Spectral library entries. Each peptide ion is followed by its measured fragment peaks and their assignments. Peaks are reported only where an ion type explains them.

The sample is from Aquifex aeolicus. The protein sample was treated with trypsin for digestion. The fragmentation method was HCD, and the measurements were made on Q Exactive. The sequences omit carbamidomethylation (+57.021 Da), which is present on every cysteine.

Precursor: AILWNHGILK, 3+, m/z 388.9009
mass:157.134, i:100, id:a2+
mass:159.092, i:24, id:immonium W
mass:185.128, i:19, id:b2+
mass:195.087, i:4, id:internal HG
mass:252.109, i:5, id:internal NH
mass:260.196, i:12, id:y2+
mass:272.175, i:23, id:internal LW-CO
mass:300.171, i:11, id:internal LW
mass:301.128, i:3, id:internal WN
mass:308.171, i:6, id:internal HGI
mass:309.130, i:8, id:internal NHG
mass:341.207, i:3, id:y6++
mass:373.278, i:3, id:y3+
mass:421.256, i:6, id:internal HGIL
mass:422.212, i:11, id:internal NHGI
mass:425.732, i:17, id:y7-NH3++
mass:430.303, i:17, id:y4+
mass:434.245, i:19, id:y7++
mass:438.189, i:3, id:internal WNH
mass:490.787, i:20, id:y8++
mass:495.210, i:3, id:internal WNHG
mass:567.361, i:21, id:y5+
mass:664.379, i:7, id:y6-NH3+
mass:681.404, i:43, id:y6+
mass:850.462, i:4, id:y7-NH3+
mass:867.484, i:24, id:y7+
Estimated confidence: firm, 99%